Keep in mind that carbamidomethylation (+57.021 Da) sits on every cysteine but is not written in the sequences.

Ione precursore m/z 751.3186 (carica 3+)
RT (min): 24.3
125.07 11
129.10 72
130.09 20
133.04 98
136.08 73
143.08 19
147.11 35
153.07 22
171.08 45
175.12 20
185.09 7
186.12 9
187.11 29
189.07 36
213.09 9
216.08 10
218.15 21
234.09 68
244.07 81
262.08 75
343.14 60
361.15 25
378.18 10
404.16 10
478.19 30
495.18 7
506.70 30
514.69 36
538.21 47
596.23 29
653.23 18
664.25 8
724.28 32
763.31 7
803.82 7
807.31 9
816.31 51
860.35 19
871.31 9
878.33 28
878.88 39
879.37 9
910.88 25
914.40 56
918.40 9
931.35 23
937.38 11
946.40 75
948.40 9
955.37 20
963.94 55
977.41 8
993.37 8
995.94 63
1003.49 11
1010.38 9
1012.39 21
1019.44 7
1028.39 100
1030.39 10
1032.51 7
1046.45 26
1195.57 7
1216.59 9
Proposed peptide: CTVATLRETYGEM[Oxidation]ADCCAK
Confidence: high, 99%
Calculated mass: 2250.9378 Da | Precursor mass error: -1.7 ppm | Cleavages seen: 15 of 18
Assignments:
147.11  y1
218.15  y2
378.18  y3
538.21  y4
653.23  y5
724.28  y6
871.31  y7
803.82  y13(2+)
860.35  y14(2+)
910.88  y15(2+)
946.40  y16(2+)
995.94  y17(2+)
1046.45  y18(2+)
262.08  b2
361.15  b3
1032.51  b9
1195.57  b10
129.10  y1-H2O
130.09  y1-NH3
807.31  y7-CH4SO
993.37  y9-CH4SO
878.88  y15-CH4SO(2+)
914.40  y16-CH4SO(2+)
963.94  y17-CH4SO(2+)
244.07  b2-H2O
343.14  b3-H2O
133.04  a1
234.09  a2
136.08  immonium Y
Probably mixed in: DVKCDMEVSCPDGYTCCR/3 at m/z 751.29, with y1 175.12, y3 495.18, y4 596.23, y6 816.31, b7 878.33, y8 1028.39

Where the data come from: Sample source (organism): Homo sapiens. Recorded for this sample: material: urine; clinical group: healthy; extract: protein fraction (ultrafiltration retentate, digested); fraction: fraction 6; method: LC-MS/MS, Q Exactive. Which fragmentation method? HCD.